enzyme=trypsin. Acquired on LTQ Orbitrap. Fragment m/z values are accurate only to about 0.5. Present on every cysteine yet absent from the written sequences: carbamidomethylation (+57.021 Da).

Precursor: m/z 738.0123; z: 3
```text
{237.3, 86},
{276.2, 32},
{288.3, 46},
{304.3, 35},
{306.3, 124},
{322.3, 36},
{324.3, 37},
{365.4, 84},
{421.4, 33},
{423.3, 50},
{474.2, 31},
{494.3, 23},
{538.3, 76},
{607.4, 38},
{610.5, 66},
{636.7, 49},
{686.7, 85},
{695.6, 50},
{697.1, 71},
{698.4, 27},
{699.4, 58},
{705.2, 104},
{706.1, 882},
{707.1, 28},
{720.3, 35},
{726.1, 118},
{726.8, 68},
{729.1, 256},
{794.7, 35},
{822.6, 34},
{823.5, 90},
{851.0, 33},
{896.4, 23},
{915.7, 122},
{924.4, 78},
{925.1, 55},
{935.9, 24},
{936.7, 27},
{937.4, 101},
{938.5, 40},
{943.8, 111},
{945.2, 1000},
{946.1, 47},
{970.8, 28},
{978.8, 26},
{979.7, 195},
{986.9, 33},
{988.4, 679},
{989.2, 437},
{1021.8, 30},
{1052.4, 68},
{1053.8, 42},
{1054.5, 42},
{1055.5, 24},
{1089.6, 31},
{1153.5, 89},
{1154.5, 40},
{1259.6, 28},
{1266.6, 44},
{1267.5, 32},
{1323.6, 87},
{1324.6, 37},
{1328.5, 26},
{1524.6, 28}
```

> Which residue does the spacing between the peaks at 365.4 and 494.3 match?
Here the gap is 128.9, a match for glutamate (E) with its residue mass of 129.0.

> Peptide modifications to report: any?
Modified: yes (a heavy SILAC label on K20).

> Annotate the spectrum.
y3: 365.4
y4: 494.3
y5: 607.4
y5²⁺: 304.3
y7: 823.5
y10²⁺: 610.5
y16²⁺: 896.4
y17²⁺: 945.2
y18²⁺: 988.4
y19³⁺: 705.2
b2: 237.3
b3: 324.3
b4: 421.4
b11: 1153.5
b13²⁺: 695.6
y18-H2O²⁺: 979.7
b3-H2O: 306.3
b13-H2O²⁺: 686.7
b17-H2O²⁺: 915.7
b11 isotope: 1154.5

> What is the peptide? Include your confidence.
VHSPSGAVEECHVSELEPDK(+6), probability 99%